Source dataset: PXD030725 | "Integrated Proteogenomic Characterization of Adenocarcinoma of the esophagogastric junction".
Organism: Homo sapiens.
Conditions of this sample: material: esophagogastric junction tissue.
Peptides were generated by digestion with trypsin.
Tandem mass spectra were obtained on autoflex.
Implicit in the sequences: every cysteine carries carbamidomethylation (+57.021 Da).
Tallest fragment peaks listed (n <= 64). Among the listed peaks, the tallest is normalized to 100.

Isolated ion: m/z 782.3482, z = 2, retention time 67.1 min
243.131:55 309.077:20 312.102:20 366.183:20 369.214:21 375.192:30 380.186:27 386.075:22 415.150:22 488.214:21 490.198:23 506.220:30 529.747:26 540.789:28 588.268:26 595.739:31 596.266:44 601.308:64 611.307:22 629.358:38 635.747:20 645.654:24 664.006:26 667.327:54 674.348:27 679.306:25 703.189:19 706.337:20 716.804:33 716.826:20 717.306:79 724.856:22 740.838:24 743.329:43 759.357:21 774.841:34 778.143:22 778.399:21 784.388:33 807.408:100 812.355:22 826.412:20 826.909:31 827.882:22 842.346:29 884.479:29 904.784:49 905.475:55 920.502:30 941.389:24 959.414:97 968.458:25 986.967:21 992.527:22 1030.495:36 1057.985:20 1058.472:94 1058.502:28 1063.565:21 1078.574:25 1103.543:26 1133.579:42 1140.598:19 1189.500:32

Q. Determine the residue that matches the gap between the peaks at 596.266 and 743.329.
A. The gap equals 147.063 and corresponds to phenylalanine (F), which has a residue mass of 147.068.

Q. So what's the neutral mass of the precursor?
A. That works out to 1562.682 Da: (m/z − 1.00728) × 2.

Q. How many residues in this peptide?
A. Its length is 13 residues.

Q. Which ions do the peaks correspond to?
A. b8+ at 959.414 | b9+ at 1058.472 | y6-NH3+ at 717.306 | b2+ at 243.131 | b5+ at 596.266 | b6+ at 743.329 | b12++ at 716.804 | b10+ at 1189.500 | y3+ at 375.192 | y4+ at 506.220 | b3+ at 380.186 | b9++ at 529.747 | y5-NH3+ at 588.268 | y8+ at 968.458 | b8-H2O+ at 941.389 | b7-H2O+ at 812.355 | y4-H2O+ at 488.214

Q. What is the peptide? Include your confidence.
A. ELHSEFSEVMNEI
Assignment confidence: high

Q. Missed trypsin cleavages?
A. Missed cleavages: none.

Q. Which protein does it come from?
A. Trifunctional enzyme subunit alpha, mitochondrial (HADHA, P40939), residues 67 to 79.

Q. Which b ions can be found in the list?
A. b2, b3, b5, b6, b8, b9, b10 and b12.